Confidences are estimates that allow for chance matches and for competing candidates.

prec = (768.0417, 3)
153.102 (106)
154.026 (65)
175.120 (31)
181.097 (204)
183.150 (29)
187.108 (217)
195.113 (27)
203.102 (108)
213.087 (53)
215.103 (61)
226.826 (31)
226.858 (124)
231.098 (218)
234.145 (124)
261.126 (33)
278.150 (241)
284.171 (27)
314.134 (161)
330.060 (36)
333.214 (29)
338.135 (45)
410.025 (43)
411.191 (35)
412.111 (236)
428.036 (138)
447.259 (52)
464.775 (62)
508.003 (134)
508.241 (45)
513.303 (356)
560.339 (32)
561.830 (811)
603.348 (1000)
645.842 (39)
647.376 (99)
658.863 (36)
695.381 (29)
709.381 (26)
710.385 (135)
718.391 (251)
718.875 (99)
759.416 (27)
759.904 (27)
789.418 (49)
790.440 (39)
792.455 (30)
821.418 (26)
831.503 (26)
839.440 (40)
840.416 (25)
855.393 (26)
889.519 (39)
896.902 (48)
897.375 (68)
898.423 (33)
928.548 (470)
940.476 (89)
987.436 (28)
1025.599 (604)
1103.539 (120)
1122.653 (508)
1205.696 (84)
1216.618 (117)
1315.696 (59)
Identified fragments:
| m/z | ion |
|---|---|
| 284.171 | y2+ |
| 710.385 | y6+ |
| 839.440 | y7+ |
| 940.476 | y8+ |
| 1103.539 | y9+ |
| 1216.618 | y10+ |
| 1315.696 | y11+ |
| 215.103 | b2+ |
| 987.436 | b9+ |
| 821.418 | y7-H2O+ |
| 187.108 | a2+ |
Possible identities:
1. DVTEEEGNIVIYTEPTDLHK - fairly confident, 90%
Molecular formula: C100H156N24O38
Theoretical neutral mass: 2301.1012 Da
Intensity explained: 11%
Bond coverage: 8 of 19
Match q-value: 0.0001
Observed mass: 2301.103 Da

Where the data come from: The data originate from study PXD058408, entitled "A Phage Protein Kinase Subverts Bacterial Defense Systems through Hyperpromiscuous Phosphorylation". The sample was prepared from Escherichia coli. The study asks how the T7 phage kinase (T7K, gene 0.7) counteracts bacterial defences, using phosphoproteomics of E. coli infected with wild-type T7 and kinase mutants, other phages, or carrying defence systems. The design includes uninfected controls, kinase knockout and catalytic-dead T7 mutants, time courses, and three biological replicates per infection state. Conditions of this sample: material: cells. The digesting enzyme was trypsin. Peptide fragmentation: HCD.